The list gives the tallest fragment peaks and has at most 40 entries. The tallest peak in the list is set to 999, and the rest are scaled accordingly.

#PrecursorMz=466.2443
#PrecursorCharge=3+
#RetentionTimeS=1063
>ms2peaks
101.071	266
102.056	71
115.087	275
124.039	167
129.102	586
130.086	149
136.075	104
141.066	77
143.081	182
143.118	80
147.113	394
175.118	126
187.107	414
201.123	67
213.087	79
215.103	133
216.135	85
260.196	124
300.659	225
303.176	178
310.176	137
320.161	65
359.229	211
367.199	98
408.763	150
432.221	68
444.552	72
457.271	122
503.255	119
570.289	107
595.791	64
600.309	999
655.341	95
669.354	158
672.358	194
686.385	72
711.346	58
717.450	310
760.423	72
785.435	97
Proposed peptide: AASKPDVQPAEQR [99%]
Modifications: none | Error: +0.3 ppm | Bond coverage: 8 of 12 | From protein: Pectinesterase (AXG93_1154s1860, A0A176WRJ2) | Precursor neutral mass: 1395.711 Da | Peptide ends: one end was not made by the enzyme
Peaks accounted for: Q immonium 101.07, E immonium 102.06, a2 115.09, b2 143.08, y1 175.12, y5^2 300.66, y2 303.18, y3 432.22, y4 503.26, b6 570.29, y5 600.31, b7 669.35, y6-17 711.35

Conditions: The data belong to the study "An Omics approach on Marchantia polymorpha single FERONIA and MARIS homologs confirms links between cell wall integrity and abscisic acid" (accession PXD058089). The analysed material came from Marchantia polymorpha. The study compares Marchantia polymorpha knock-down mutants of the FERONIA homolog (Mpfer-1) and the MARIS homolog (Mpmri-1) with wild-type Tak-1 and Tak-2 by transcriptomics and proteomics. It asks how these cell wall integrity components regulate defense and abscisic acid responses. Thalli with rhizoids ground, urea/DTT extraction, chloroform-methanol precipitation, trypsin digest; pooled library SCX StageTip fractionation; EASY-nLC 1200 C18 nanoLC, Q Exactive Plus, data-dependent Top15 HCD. Sample details: run type: fraction series; material: thallus with rhizoids; pooled conditions: Tak-1, Tak-2, Mpfer-1, Mpmri-1; extract: strong cation exchange fractionation; fraction: SCX fraction 6. Digestion: trypsin. Measured on Q Exactive Plus (HCD).